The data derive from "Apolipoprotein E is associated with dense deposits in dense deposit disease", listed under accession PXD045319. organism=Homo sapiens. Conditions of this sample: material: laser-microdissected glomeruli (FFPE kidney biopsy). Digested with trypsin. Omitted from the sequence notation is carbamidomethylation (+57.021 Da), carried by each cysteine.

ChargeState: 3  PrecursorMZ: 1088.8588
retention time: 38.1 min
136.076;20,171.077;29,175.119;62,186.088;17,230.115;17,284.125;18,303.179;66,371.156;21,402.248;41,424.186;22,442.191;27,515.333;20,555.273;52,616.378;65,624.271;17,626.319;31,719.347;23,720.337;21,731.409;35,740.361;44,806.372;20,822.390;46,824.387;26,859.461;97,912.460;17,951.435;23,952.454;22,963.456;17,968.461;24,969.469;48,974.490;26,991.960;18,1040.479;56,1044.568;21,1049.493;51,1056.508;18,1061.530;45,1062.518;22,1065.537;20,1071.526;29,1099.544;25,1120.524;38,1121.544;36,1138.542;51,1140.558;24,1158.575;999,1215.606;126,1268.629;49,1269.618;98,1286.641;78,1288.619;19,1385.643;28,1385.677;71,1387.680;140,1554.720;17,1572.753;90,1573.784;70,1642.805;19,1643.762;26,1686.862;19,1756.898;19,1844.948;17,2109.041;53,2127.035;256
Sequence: ISNSATYSGSVAPAN(+0.98)SALGQTQPSDQDTLVQR (confidence 90%)
Modifications: deamidation on N15
Mass error: +0.1 ppm
Bond coverage: 17 of 31
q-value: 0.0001
Protein: PDZ and LIM domain protein 5 (PDLIM5, Q96HC4)
Organism: Homo sapiens
Order taken from the database: I1-S8, G9-V11, P13-S16, A17-L18, G19-Q20
Annotation:
- 175.119: y1+
- 303.179: y2+
- 402.248: y3+
- 515.333: y4+
- 616.378: y5+
- 731.409: y6+
- 859.461: y7+
- 974.490: y8+
- 1061.530: y9+
- 1158.575: y10+
- 1286.641: y11+
- 1387.680: y12+
- 1572.753: y14+
- 1756.898: y16+
- 2127.035: y20+
- 1099.544: y21++
- 824.387: b8+
- 1138.542: b12+
- 1140.558: y10-H2O+
- 1268.629: y11-H2O+
- 1269.618: y11-NH3+
- 2109.041: y20-H2O+
- 719.347: b7-H2O+
- 806.372: b8-H2O+
- 1049.493: b11-H2O+
- 1120.524: b12-H2O+
- 1288.619: b14-H2O+
- 186.088: internal GQ
- 230.115: internal QT
- 284.125: internal PAN(+0.98)
- 371.156: internal PAN(+0.98)S
- 442.191: internal PAN(+0.98)SA
- 136.076: Imm-Y